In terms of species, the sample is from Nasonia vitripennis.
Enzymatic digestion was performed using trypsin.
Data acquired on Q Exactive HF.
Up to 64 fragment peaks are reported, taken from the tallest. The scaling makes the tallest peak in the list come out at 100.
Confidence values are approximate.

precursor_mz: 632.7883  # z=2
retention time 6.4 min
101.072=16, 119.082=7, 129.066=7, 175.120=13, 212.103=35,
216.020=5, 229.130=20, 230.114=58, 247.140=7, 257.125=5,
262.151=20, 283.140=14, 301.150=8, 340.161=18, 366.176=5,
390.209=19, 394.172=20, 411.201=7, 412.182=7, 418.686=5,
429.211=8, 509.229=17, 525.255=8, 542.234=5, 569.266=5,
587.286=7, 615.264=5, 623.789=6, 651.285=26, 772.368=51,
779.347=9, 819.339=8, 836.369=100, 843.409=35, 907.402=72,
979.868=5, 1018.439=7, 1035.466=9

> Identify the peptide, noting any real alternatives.
GATQAGQNM[+15.9949]GASR
Posterior probability: 0.99

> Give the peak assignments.
a(2) 101.072
b(2) 129.066
y(1) 175.120
b(3)-H2O 212.103
b(3) 230.114
int QAG 257.125
y(2) 262.151
int ATQ-H2O 283.140
int ATQ 301.150
b(4)-H2O 340.161
y(4) 390.209
b(5)-H2O 411.201
b(5)-NH3 412.182
y(8)(2+) 418.686
b(5) 429.211
y(10)-H2O(2+) 509.229
y(6)-CH4SO 587.286
p-H2O(2+) 623.789
y(6) 651.285
y(8)-CH4SO 772.368
y(7) 779.347
y(8)-NH3 819.339
y(8) 836.369
y(9)-CH4SO 843.409
y(9) 907.402
y(10)-NH3 1018.439
y(10) 1035.466